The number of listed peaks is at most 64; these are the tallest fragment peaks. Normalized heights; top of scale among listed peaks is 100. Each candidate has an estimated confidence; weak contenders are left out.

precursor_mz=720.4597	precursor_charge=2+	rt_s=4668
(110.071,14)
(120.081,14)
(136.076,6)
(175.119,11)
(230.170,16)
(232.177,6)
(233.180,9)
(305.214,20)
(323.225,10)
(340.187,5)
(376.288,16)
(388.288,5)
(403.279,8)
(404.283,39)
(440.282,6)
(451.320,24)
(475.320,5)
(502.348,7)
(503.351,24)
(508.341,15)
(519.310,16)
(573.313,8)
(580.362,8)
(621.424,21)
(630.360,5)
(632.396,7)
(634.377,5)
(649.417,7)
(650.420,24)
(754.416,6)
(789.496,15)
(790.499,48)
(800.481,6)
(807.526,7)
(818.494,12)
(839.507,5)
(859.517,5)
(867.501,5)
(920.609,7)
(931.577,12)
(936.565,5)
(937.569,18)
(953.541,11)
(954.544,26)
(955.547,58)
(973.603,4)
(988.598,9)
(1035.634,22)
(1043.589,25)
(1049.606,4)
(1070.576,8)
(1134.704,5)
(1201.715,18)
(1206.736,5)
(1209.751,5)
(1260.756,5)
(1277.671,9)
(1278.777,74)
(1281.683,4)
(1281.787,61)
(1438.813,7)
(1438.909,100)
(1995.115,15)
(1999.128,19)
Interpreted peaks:
* 1438.909 = precursor
* 790.499 = y5-NH3
* 404.283 = b1
* 451.320 = y1
* 1035.634 = y7
* 621.424 = y3
* 305.214 = intact tag
* 519.310 = b2
* 376.288 = a1
* 508.341 = y2
* 818.494 = b5
* 931.577 = b6
* 988.598 = b7
* 920.609 = y6
* 632.396 = b3
* 807.526 = y5
* 800.481 = b5-H2O
Best candidate: (tmtpro)-VDLSVLGK(tmtpro) via the M+1 peak
Match probability: 0.85
Lower-ranked matches: (tmtpro)-VVFPLEK(tmtpro) (0.10)
Mods: a TMTpro tag on the N-terminus and a TMTpro tag on K8
Calculated monoisotopic mass: 1437.9052 Da
Explained intensity: 38%
Neutral mass: 1438.905 Da (M+1 peak)

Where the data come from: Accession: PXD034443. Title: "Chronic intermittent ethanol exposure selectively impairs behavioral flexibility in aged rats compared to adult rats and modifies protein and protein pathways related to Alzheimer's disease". organism=Rattus norvegicus. Experimental condition: material: hippocampus; time: aged (70 weeks old at start); tmt mix: ethanol gavage and water gavage rats; fraction: 16. Proteolytic enzyme: trypsin. These spectra were measured on Q Exactive HF.